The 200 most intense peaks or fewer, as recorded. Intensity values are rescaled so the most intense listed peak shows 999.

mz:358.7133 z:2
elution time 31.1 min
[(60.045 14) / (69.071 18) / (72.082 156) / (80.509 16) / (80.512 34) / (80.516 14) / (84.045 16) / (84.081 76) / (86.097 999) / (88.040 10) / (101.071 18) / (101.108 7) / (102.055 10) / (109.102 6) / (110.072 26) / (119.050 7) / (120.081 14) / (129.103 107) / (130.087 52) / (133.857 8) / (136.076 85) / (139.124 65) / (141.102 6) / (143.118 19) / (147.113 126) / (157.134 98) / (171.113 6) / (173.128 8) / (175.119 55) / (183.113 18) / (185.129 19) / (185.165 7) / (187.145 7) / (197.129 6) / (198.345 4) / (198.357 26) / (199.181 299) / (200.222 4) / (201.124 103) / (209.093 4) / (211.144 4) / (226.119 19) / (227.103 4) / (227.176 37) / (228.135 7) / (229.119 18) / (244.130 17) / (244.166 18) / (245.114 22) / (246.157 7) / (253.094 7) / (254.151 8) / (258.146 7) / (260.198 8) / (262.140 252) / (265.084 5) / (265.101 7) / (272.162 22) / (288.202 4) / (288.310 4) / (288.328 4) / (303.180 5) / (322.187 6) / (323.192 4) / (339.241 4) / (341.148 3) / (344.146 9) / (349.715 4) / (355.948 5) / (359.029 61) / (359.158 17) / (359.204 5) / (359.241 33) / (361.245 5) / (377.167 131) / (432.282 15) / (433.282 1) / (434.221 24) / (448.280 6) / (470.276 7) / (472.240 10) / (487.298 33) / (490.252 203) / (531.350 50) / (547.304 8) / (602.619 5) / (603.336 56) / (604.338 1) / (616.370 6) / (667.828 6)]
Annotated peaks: 175.119 y1, 246.157 y2, 303.180 y3, 603.336 y6, 171.113 b2, 143.118 a2, 60.045 immonium S, 86.097 immonium L/I, 604.338 y6 iso1
Candidate peptides:
* LGRSGAR - 80%

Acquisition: This sample is of Schistosoma mansoni origin. Conditions of this sample: material: esophageal fragment; time: adult, 45 days after mouse infection. Digestion was done with trypsin.